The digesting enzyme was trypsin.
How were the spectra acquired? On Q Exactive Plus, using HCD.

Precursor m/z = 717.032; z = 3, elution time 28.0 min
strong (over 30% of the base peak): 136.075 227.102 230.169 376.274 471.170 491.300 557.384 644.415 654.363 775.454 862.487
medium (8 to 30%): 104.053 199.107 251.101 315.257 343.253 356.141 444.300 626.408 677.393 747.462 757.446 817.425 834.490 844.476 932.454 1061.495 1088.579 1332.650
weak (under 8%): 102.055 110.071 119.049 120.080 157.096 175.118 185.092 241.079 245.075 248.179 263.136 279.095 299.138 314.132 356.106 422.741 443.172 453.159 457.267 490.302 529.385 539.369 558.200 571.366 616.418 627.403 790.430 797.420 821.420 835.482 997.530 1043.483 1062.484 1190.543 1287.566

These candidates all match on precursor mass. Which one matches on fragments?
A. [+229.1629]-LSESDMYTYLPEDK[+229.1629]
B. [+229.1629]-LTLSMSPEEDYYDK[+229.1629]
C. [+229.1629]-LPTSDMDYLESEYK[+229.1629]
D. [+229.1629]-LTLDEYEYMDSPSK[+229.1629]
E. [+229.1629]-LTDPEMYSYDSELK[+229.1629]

(B)
b and y ions matched: 3 for A, 15 for B, 3 for C, 4 for D and 3 for E.

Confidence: near certain, 99%
What each peak is:
  102.055 imm E
  104.053 imm M
  136.075 imm Y
  157.096 int SP-CO
  185.092 int SP
  199.107 int PE-CO
  227.102 int PE
  230.169 cleaved tag
  245.075 int ED
  251.101 int DY-CO
  279.095 int DY
  314.132 int SPE
  315.257 a1
  343.253 b1
  356.141 int PEE
  376.274 y1
  443.172 int SPEE
  444.300 b2
  471.170 int PEED
  491.300 y2
  529.385 a3
  539.369 b3-H2O
  557.384 b3
  616.418 a4
  626.408 b4-H2O
  644.415 b4
  654.363 y3
  747.462 a5
  757.446 b5-H2O
  775.454 b5
  817.425 y4
  834.490 a6
  844.476 b6-H2O
  862.487 b6
  932.454 y5
  1043.483 y6-H2O
  1061.495 y6
  1088.579 b8
  1190.543 y7
  1332.650 b10